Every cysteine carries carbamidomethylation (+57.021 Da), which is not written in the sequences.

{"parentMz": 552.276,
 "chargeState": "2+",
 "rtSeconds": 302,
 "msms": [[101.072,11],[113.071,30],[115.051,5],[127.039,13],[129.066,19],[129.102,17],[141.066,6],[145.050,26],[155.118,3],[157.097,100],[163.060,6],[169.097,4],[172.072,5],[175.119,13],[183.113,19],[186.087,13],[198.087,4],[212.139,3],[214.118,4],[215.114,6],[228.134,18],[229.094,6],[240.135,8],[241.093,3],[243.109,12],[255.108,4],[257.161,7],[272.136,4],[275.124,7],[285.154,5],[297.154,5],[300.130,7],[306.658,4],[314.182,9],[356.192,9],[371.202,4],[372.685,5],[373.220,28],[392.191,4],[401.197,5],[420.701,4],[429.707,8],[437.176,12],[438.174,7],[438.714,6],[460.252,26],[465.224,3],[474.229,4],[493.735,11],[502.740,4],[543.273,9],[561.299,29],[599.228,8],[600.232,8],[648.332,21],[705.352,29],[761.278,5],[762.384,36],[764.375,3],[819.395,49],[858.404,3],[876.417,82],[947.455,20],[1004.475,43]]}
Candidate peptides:
1. VGAGGGGSTSPTR (99%)
Modified residues: none; Molecular formula: C43H74N16O18; Calculated monoisotopic mass: 1102.5367 Da; Explained intensity: 70%; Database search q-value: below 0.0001; Protein match: Flagellar associated protein (CHLRE_12g536600v5, A0A2K3D574); Protein positions: 1469-1481; Taxon: Chlamydomonas reinhardtii; Observed mass: 1102.537 Da
Peak identities:
y1 175.119
y3 373.220
y4 460.252
y5 561.299
y6 648.332
y7 705.352
y9 819.395
y10 876.417
y10^2 438.714
y11 947.455
y11^2 474.229
y12 1004.475
y12^2 502.740
b2 157.097
b3 228.134
b4 285.154
y3-NH3 356.192
y8-H2O^2 372.685
y9-H2O^2 401.197
y10-H2O 858.404
y10-H2O^2 429.707
y11-H2O^2 465.224
y12-H2O^2 493.735
a2 129.102
a4 257.161
precursor-H2O^2 543.273
int GA-CO 101.072
int GG 115.051
int GA 129.066
int GGG 172.072
int GAG 186.087
int GGGG 229.094
int GAGG 243.109

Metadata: Source organism: Chlamydomonas reinhardtii. Experimental condition: strain: 21gr (CC-1690, mt+); genotype: wild type; material: cilia. Enzyme: trypsin. The peptide ions were fragmented by HCD; the mass spectrometer was Q Exactive HF.